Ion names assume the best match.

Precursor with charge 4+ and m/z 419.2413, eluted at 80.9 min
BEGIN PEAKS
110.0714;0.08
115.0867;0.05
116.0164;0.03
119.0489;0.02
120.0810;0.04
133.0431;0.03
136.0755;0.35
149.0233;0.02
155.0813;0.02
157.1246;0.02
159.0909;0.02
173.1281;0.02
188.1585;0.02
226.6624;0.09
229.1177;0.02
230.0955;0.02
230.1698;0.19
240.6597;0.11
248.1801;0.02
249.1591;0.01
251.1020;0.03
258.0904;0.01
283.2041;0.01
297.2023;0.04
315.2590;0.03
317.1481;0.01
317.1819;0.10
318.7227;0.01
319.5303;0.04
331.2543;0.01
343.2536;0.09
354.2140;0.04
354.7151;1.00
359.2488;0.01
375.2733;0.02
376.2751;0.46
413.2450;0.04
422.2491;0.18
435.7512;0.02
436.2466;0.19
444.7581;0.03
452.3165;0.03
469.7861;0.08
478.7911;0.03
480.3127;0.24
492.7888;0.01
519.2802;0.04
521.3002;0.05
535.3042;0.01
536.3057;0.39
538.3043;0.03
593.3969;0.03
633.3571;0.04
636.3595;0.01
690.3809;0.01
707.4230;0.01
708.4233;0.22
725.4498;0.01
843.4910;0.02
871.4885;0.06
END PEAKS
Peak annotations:
376.2751  y(1) +K(tmt)
536.3057  y(2) +C(cam)
633.3571  y(3) +P
317.1819  y(3)(2+)
690.3809  y(4) +G
343.2536  b(1) +(tmt)-L
480.3127  b(2) +H
240.6597  b(2)(2+)
593.3969  b(3) +L
297.2023  b(3)(2+)
708.4233  b(4) +D
354.7151  b(4)(2+)
871.4885  b(5) +Y
436.2466  b(5)(2+)
492.7888  b(6)(2+) +I
521.3002  b(7)(2+) +G
359.2488  y(1)-17
519.2802  y(2)-17
315.2590  a(1)
452.3165  a(2)
843.4910  a(5)
155.0813  int. GP
229.1177  int. LD
230.0955  int. PC(cam)-28
258.0904  int. PC(cam)
110.0714  H immonium
133.0431  C(cam) immonium
136.0755  Y immonium
230.1698  cleaved tag
Peptide matches:
- (tmt)-LHLDYIGPC(cam)K(tmt) 0.99
Elemental formula: C71[13C]8H126N16[15N]2O19S; Calculated mass: 1672.9376 Da; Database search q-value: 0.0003; Organism: Canis lupus; Residues whose order the peaks leave open: none

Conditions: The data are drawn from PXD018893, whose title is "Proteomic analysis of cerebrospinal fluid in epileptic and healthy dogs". Species of origin: Canis lupus familiaris. Sample conditions: material: cerebrospinal fluid. Proteolysis was carried out with trypsin. Instrument | Q Exactive Plus.